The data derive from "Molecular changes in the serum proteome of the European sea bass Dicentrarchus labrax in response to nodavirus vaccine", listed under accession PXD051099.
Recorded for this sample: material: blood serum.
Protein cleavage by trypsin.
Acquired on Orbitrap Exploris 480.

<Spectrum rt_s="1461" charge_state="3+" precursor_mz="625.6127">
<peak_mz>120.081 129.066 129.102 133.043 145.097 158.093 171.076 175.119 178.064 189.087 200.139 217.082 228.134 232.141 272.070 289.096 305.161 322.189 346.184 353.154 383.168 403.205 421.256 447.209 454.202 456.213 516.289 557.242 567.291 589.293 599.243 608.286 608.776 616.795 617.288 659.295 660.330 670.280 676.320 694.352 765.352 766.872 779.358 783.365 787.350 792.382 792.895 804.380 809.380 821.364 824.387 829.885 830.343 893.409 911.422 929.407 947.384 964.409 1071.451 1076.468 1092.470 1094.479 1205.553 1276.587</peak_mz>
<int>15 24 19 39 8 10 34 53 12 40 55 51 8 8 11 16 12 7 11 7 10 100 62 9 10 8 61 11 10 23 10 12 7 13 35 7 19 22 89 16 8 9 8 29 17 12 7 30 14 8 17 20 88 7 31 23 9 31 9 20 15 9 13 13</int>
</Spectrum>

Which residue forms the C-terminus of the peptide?
R (arginine).

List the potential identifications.
TDTSGHALQC[+57.0215]QC[+57.0215]LGNGR
Confidence: confident, 99%

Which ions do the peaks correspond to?
y1	175.119
y2	232.141
y3	346.184
y4	403.205
y5	516.289
y6	676.320
y7	804.380
y8	964.409
y9	1092.470
y10	1205.553
y11	1276.587
y14++	779.358
y15++	829.885
b2	217.082
b6	599.243
b7	670.280
b8	783.365
b9	911.422
b9++	456.213
b10	1071.451
y1-NH3	158.093
y6-NH3	659.295
y7-NH3	787.350
y8-NH3	947.384
y15-NH3++	821.364
b8-H2O	765.352
b9-H2O	893.409
b9-H2O++	447.209
a2	189.087
internal QC[+57.0215]	289.096
internal HAL	322.189
internal SGHA	353.154
internal TSGH	383.168
Imm-C(cam)	133.043